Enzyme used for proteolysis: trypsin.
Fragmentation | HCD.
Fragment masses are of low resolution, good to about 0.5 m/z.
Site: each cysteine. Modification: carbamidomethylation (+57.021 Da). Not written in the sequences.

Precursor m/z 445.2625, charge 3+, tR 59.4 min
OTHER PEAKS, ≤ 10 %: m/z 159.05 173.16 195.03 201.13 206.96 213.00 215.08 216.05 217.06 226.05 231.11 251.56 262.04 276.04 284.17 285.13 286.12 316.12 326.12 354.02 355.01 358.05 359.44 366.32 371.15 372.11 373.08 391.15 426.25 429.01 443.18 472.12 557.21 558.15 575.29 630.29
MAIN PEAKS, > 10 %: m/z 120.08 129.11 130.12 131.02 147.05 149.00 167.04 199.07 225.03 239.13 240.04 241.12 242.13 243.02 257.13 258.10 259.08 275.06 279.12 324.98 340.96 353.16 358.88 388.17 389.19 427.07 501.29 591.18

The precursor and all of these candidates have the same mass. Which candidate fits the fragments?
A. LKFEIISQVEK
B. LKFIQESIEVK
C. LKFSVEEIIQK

Best fit: C

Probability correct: 99%
Identified fragments:
147.05  y1+ +K
275.06  y2+ +Q
388.17  y3+ +I
501.29  y4+ +I
630.29  y5+ +E
242.13  b2+ +LK
575.29  b5+ +FSV
353.16  b6++ +E
129.11  y1-H2O+
257.13  y2-H2O+
258.10  y2-NH3+
279.12  b5-H2O++
195.03  b3++ or y3++
120.08  Imm-F